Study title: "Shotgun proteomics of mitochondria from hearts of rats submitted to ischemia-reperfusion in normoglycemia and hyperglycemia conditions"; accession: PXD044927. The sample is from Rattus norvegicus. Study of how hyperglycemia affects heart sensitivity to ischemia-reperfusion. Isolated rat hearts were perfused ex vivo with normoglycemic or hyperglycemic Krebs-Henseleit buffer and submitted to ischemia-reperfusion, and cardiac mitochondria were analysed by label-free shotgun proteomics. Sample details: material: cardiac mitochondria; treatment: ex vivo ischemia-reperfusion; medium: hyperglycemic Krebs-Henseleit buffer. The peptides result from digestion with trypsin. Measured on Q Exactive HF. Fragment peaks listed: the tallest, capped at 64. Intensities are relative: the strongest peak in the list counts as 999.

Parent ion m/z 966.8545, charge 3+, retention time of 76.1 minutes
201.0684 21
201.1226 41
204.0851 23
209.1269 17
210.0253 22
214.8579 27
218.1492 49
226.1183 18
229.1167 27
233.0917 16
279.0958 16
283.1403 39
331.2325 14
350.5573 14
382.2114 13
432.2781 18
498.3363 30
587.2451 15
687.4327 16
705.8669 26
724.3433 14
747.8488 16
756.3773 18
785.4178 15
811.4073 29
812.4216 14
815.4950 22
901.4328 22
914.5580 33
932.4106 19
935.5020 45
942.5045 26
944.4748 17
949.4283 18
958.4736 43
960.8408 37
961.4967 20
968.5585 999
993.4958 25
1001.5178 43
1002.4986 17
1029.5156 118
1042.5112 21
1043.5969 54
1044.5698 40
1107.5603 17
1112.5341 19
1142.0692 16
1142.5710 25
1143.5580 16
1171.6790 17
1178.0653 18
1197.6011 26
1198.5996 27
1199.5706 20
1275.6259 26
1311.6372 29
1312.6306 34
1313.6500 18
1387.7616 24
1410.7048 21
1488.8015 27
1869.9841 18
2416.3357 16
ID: KLGGNC(+125.05)IFAPANVTSEKEVQAALTLAK
Reliability: 99%
Modified residues: N-ethylmaleimide on C6
Intensity explained: 38%
Source protein: 3-hydroxyacyl-CoA dehydrogenase type-2 (Hsd17b10, O70351)
Location: 53-79
Neutral mass: 2897.542 Da
Annotated peaks: 201.1226 -> y2-NH3; 218.1492 -> y2; 283.1403 -> PAN internal; 331.2325 -> y3; 432.2781 -> y4; 687.4327 -> y7; 705.8669 -> b13²⁺; 756.3773 -> b14²⁺; 811.4073 -> b7; 815.4950 -> y8; 914.5580 -> y9; 935.5020 -> y18²⁺; 958.4736 -> b8; 960.8408 -> prec-H2O³⁺; 1001.5178 -> a9; 1029.5156 -> b9; 1042.5112 -> b19²⁺; 1043.5969 -> y10; 1044.5698 -> y20²⁺; 1142.0692 -> b21²⁺; 1142.5710 -> b21²⁺+i; 1171.6790 -> y11; 1197.6011 -> b11; 1198.5996 -> b11+i; 1275.6259 -> b24-H2O²⁺; 1311.6372 -> b12; 1312.6306 -> b12+i; 1387.7616 -> y13; 1410.7048 -> b13; 1488.8015 -> y14; 1869.9841 -> y18